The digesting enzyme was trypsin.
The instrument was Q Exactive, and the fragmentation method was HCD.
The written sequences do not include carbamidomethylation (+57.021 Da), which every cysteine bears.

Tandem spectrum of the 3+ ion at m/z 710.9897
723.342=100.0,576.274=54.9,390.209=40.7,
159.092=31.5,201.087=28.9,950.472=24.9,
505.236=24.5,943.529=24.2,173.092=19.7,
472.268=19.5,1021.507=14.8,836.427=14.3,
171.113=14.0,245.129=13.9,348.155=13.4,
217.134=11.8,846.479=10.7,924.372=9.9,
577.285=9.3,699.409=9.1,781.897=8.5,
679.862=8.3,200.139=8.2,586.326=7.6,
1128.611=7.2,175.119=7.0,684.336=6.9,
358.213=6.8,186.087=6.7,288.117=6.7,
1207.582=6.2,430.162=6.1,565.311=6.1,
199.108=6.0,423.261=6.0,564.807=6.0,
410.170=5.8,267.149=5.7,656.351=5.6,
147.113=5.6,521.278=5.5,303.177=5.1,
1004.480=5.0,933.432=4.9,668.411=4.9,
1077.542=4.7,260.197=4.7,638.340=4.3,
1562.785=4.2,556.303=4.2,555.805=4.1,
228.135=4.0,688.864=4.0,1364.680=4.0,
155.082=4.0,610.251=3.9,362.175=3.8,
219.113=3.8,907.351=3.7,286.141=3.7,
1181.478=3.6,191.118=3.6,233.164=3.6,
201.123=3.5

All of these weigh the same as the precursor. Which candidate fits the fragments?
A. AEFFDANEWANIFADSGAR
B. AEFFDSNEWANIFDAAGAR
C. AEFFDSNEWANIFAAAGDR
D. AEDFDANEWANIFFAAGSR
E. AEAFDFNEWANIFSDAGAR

(A)
Matches among the b and y ions: 15 for A, 5 for B, 5 for C, 3 for D and 13 for E.

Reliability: confident
Peak annotations: y1 175.119, y3 303.177, y4 390.209, y5 505.236, y6 576.274, y7 723.342, y7(2+) 362.175, y8 836.427, y9 950.472, y10 1021.507, y11 1207.582, b2 201.087, b3 348.155, b5 610.251, b8 924.372, y10-17 1004.480, b8-17 907.351, a2 173.092, AN internal 186.087, FA-28 internal 191.118, NI-28 internal 200.139, FA internal 219.113, NI internal 228.135, FFD internal 410.170, immonium W 159.092